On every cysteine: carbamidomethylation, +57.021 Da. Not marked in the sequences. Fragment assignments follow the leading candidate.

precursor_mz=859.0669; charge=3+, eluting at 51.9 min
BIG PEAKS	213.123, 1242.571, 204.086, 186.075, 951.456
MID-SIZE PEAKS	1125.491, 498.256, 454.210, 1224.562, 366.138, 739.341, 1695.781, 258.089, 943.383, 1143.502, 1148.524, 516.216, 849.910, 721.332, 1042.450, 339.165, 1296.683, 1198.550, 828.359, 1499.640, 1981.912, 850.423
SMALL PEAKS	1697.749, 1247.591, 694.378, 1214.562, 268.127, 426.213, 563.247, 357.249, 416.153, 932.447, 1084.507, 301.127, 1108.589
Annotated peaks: 301.127 [b2] | 454.210 [int(VPCP)] | 498.256 [y5] | 516.216 [b4] | 563.247 [b10-18^2] | 828.359 [b7] | 943.383 [b8] | 1042.450 [b9] | 1125.491 [b10-18] | 1143.502 [b10] | 1224.562 [b11-18] | 1242.571 [b11] | 1499.640 [b13] | 1695.781 [b15]
Peptide matches:
1. HYTNPSQDVTVPCPVPSTPPTPSP: strong
Chemical formula: C113H171N29O38S | Explained intensity: 40% | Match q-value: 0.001 | From protein: Immunoglobulin heavy constant alpha 1 (IGHA1, P01876) | Organism: Homo sapiens | Precursor neutral mass: 2574.179 Da | Termini: one end was not made by the enzyme | Order taken from the database: H1-Y2, T3-N4, P5-Q7, P12-C13, P14-V15, P16-P19, P20-P24

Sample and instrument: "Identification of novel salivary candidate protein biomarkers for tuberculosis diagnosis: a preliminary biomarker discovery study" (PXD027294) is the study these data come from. The sample comes from Homo sapiens. Sample conditions: material: saliva. Proteins were cut into peptides with trypsin. Acquisition: HCD on Q Exactive.